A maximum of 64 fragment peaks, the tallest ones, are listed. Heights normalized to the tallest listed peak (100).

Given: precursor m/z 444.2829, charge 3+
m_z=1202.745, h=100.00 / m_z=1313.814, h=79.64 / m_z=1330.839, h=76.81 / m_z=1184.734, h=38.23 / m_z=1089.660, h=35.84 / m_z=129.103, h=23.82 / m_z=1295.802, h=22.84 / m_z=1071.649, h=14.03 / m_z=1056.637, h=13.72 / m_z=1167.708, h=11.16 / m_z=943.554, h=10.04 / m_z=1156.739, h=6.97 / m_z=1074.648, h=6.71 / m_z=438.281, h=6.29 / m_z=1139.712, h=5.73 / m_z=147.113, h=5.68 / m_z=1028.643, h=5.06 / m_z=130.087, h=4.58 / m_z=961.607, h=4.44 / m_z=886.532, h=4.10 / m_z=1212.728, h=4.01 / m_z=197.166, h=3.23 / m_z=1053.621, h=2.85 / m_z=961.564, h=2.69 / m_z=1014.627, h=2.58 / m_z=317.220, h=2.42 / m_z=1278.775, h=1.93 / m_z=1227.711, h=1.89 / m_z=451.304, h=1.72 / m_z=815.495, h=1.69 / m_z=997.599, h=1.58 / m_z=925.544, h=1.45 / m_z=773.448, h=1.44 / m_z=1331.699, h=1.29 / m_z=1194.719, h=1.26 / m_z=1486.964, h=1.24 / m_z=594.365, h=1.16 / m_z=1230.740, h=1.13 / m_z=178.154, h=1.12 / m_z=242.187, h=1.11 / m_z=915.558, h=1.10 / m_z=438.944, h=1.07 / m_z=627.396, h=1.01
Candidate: KLQTRKMKGLK, 99%
Chemical formula: C58H111N19O14S | From protein: Ribosome production factor 2 homolog (RPF2, Q9H7B2) | Location: 275-285
Fragment matches: {"1202.745": "y10", "1330.839": "precursor", "1184.734": "b10", "1089.660": "y9", "129.103": "y1-H2O", "1071.649": "b9", "1167.708": "b10-NH3", "1156.739": "a10", "438.281": "precursor-H2O+++", "147.113": "y1", "130.087": "y1-NH3", "961.607": "y8", "886.532": "b7", "1014.627": "b8", "317.220": "y3", "997.599": "b8-NH3", "242.187": "b2", "627.396": "b5"}

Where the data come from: In terms of species, the sample is from Homo sapiens. Recorded for this sample: strain: ECN90 beta-cell line; material: pancreatic beta cells; treatment: interferon-alpha; fraction: even HPLC fractions pool. Enzyme: none (no digestion step). Measured on Q Exactive HF.